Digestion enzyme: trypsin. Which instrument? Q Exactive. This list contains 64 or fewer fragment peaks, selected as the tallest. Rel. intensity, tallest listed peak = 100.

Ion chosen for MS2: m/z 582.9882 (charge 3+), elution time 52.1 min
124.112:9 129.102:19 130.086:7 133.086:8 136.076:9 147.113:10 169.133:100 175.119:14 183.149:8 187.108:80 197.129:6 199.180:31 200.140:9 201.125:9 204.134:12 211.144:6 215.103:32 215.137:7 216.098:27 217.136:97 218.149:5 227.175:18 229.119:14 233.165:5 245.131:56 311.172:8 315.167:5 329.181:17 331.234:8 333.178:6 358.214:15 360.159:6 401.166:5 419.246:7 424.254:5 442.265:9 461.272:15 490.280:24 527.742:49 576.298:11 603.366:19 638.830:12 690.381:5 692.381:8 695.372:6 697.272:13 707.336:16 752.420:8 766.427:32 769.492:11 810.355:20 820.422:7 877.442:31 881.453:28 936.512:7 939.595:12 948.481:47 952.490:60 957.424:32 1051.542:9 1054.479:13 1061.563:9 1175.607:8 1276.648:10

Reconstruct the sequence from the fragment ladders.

Precursor (3+) at m/z 582.9882: neutral mass 1745.943 Da.

y ladder, starting at 19.018 for water plus a proton, read from the C-terminus:
y1 147.113: +128.095 = K
y2 204.134: +57.021 = G
y3 333.178: +129.044 = E
y4 461.272: +128.094 = K
y5 576.298: +115.026 = D
y6 707.336: +131.038 = M
y7 820.422: +113.086 = L/I
y8 877.442: +57.020 = G
y9 948.481: +71.039 = A
y10 1061.563: +113.082 = L/I
y11 1175.607: +114.044 = N
y12 1276.648: +101.041 = T
End of the y ladder to MH+: 470.30 = a stretch of undetermined residues

b ions in order from the N-terminus, measured from a proton (1.007):
b2 245.131: +244.124 = possibly F + P, or L/I + M (order not shown)
b3 358.214: +113.083 = L/I

Across the two ladders, b 358.214 to the complement of y 1276.648: 113.10 = L/I

Together the steps give <244.124>LLTNLAGLMDKEGK, with each open stretch written as its mass. I and L are not distinguished.

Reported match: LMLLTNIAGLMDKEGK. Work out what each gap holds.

LM weighs 244.125, for the gap of 244.124.
Its calculated mass is 1745.942 Da, and the precursor gives 1745.943.

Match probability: 99%
Assignments:
129.102,y_1-H2O
130.086,y_1-NH3
147.113,y_1
187.108,y_2-NH3
204.134,y_2
217.136,a_2
245.131,b_2
311.172,int. LTN-H2O
315.167,y_3-H2O
329.181,int. LTN
333.178,y_3
358.214,b_3
360.159,int. LMD
442.265,int. LLTN
461.272,y_4
576.298,y_5
638.830,y_12²⁺
695.372,y_13²⁺
707.336,y_6
820.422,y_7
877.442,y_8
948.481,y_9
1061.563,y_10
1175.607,y_11
1276.648,y_12